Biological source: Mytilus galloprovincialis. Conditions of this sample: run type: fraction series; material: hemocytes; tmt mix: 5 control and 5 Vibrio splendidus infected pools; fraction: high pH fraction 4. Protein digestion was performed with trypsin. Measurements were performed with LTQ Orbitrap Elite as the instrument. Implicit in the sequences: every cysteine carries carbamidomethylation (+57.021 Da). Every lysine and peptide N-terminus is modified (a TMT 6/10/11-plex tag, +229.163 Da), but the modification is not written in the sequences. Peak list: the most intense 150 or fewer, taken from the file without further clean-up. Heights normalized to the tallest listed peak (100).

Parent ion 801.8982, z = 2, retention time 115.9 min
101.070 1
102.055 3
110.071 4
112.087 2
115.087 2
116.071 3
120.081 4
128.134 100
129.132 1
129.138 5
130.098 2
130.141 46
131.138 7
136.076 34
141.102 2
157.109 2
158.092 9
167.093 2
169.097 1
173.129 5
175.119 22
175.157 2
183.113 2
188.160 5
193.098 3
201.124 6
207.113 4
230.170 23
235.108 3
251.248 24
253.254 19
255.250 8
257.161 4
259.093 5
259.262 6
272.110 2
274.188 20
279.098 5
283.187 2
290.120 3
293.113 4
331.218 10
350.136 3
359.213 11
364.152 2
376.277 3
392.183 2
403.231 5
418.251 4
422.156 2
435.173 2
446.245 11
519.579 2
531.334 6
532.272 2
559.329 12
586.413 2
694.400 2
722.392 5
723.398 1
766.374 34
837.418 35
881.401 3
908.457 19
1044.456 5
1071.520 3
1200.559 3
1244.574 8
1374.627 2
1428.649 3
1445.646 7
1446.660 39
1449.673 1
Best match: ESIYDAYEEVR
Reliability: near certain, 99%
Alternative assignments: none in contention
Modified residues: only the fixed ones
Theoretical neutral mass: 1601.7776 Da
Error: +2.6 ppm
Explained intensity: 76%
Backbone bonds with an ion: 10 of 10
Protein match: ADF-H domain-containing protein (MGAL_10B009277, A0A8B6CEA7)
Neutral mass: 1601.782 Da
Stretches of unproven order: none
Assignments:
- 102.055: immonium E
- 112.087: immonium R-17
- 128.134: reporter ion
- 129.132: reporter ion
- 129.138: reporter ion
- 130.141: reporter ion
- 131.138: reporter ion
- 136.076: immonium Y
- 157.109: y1-18
- 158.092: y1-17
- 173.129: SI-28 internal
- 175.119: y1
- 183.113: SI-18 internal
- 201.124: SI internal
- 207.113: AY-28 internal
- 230.170: tag ion
- 235.108: AY internal
- 257.161: y2-17
- 259.093: EE internal
- 274.188: y2
- 279.098: YD internal
- 293.113: YE internal
- 331.218: a1
- 350.136: YDA internal
- 359.213: b1
- 364.152: AYE internal
- 392.183: IYD internal
- 403.231: y3
- 418.251: a2
- 422.156: YEE internal
- 446.245: b2
- 531.334: a3
- 532.272: y4
- 559.329: b3
- 694.400: a4
- 722.392: b4
- 723.398: b4+i
- 766.374: y6
- 837.418: b5
- 881.401: y7
- 908.457: b6
- 1044.456: y8
- 1071.520: b7
- 1200.559: b8
- 1244.574: y10